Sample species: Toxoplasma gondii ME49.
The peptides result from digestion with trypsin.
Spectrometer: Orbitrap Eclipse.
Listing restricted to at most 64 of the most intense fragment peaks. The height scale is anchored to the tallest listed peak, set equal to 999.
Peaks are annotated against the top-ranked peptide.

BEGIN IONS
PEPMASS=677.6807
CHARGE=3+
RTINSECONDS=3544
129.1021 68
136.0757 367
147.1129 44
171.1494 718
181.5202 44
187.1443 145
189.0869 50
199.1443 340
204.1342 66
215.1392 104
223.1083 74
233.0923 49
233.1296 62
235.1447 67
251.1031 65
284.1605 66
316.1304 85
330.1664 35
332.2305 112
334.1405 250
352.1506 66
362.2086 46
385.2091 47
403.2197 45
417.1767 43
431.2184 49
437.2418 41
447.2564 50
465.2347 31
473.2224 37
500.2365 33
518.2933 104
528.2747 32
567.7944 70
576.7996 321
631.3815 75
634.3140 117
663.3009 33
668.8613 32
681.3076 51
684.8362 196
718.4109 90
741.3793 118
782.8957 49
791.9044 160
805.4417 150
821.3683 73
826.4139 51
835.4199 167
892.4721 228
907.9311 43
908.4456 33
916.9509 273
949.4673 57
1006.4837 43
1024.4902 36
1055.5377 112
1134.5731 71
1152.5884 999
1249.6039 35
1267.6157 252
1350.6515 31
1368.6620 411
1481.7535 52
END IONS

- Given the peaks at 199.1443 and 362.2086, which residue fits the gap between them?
  The step is 163.0643; tyrosine (Y) has residue mass 163.0633 and matches it.

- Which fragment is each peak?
  y1 +K (147.1129), y2 +G (204.1342), y3 +K (332.2305), y4 +D (447.2564), y5 +A (518.2933), y6 +L (631.3815), y7 +S (718.4109), y8 +S (805.4417), y8++ (403.2197), y9 +S (892.4721), y10 +Y (1055.5377), y10++ (528.2747), y11 +P (1152.5884), y11++ (576.7996), y12 +D (1267.6157), y12++ (634.3140), y13 +T (1368.6620), y13++ (684.8362), y14 +I (1481.7535), y14++ (741.3793), y15++ +T (791.9044), y16++ +S (835.4199), y17++ +Y (916.9509), b2 +VV (199.1443), b3 +Y (362.2086), y1-H2O (129.1021), y11-H2O (1134.5731), y11-H2O++ (567.7944), y12-H2O (1249.6039), y13-H2O (1350.6515), y15-H2O++ (782.8957), y16-H2O++ (826.4139), y17-NH3++ (908.4456), a2 (171.1494), internal TI-CO (187.1443), internal ST (189.0869), internal TI (215.1392), internal YS-CO (223.1083), internal YS-H2O (233.0923), internal YS (251.1031), internal ITD (330.1664), internal YST-H2O (334.1405), internal YST (352.1506), internal YSTI (465.2347), imm(Y) (136.0757)

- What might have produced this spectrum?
  VVYSTITDPYSSSLADKGK
How sure: 0.99

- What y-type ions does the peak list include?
  y1, y2, y3, y4, y5, y6, y7, y8, y9, y10, y11, y12, y13, y14, y15, y16 and y17.

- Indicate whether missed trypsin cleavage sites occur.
  Uncut after K17; total 1.